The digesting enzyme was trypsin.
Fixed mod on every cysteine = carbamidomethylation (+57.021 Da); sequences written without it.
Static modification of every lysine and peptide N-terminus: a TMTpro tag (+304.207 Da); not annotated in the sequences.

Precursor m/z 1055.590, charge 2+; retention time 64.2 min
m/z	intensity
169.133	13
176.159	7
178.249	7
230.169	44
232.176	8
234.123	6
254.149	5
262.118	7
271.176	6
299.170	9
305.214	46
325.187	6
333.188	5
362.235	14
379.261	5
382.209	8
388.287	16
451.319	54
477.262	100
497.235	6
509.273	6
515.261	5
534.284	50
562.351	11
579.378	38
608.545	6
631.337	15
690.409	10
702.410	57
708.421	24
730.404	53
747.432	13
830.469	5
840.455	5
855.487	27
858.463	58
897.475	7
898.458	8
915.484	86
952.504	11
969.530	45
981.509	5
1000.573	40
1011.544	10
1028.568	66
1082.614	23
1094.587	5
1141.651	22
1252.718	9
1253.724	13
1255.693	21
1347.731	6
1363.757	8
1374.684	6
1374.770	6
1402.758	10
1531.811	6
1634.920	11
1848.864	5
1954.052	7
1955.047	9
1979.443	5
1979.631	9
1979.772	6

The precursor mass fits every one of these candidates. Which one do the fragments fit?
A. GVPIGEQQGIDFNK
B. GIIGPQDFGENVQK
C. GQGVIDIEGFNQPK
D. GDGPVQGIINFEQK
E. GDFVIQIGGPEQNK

Candidate D. Looking at matched b and y ions, we get 2 for A, 4 for B, 2 for C, 19 for D and 3 for E.

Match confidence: high
Annotation: int(NF-CO) at 234.12, int(GPV) at 254.15, int(NF) at 262.12, int(QGI) at 299.17, whole tag at 305.21, int(PVQ) at 325.19, b1 at 362.24, int(GPVQ) at 382.21, y1 at 451.32, b2 at 477.26, b3 at 534.28, y2-NH3 at 562.35, y2 at 579.38, b4 at 631.34, y3-H2O at 690.41, a5 at 702.41, y3 at 708.42, b5 at 730.40, a6 at 830.47, b6-H2O at 840.46, y4 at 855.49, b6 at 858.46, b7-H2O at 897.48, b7-NH3 at 898.46, b7 at 915.48, y5-NH3 at 952.50, y5 at 969.53, a8 at 1000.57, b8-NH3 at 1011.54, b8 at 1028.57, y6 at 1082.61, b9 at 1141.65, y8 at 1252.72, y8 iso1 at 1253.72, b10 at 1255.69, y9-NH3 at 1363.76, a11 at 1374.77, b11 at 1402.76, b12 at 1531.81